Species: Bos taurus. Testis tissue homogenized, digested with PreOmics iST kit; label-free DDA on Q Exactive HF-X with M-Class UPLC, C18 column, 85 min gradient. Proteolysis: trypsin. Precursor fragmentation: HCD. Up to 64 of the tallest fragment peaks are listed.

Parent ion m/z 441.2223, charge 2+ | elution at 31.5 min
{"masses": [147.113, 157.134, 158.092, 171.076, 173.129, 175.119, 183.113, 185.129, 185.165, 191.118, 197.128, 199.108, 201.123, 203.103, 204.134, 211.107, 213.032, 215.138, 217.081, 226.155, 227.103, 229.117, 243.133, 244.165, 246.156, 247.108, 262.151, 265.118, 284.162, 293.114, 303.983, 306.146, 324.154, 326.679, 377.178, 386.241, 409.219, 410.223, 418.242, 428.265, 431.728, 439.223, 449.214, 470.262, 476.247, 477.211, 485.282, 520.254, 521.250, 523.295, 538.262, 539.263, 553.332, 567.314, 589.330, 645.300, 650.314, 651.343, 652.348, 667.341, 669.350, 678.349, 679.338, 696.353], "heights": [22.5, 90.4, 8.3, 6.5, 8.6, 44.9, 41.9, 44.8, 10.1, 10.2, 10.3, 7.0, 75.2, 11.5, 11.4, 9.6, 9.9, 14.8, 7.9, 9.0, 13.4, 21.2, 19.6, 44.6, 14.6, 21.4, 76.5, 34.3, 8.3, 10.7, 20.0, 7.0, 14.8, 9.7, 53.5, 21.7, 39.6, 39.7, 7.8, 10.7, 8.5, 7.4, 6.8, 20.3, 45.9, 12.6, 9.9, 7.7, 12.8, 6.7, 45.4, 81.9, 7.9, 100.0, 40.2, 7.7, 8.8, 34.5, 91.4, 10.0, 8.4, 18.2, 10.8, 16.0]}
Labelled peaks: 175.12: y1 +R; 262.15: y2 +S; 377.18: y3 +D; 476.25: y4 +V; 589.33: y5 +L; 293.11: b2 +EY; 158.09: y1-NH3; 265.12: a2
Top candidate: EYLVDSR, high
Mods: none
Molecular formula: C38H60N10O14
Monoisotopic mass: 880.4290 Da
Mass error: +1.1 ppm
Intensity explained: 20%
Bond coverage: 5 of 6
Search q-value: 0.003
Protein match: Paternally-expressed gene 3 protein (PEG3, Q6H236)
Taxon: Bos taurus
Observed mass: 880.430 Da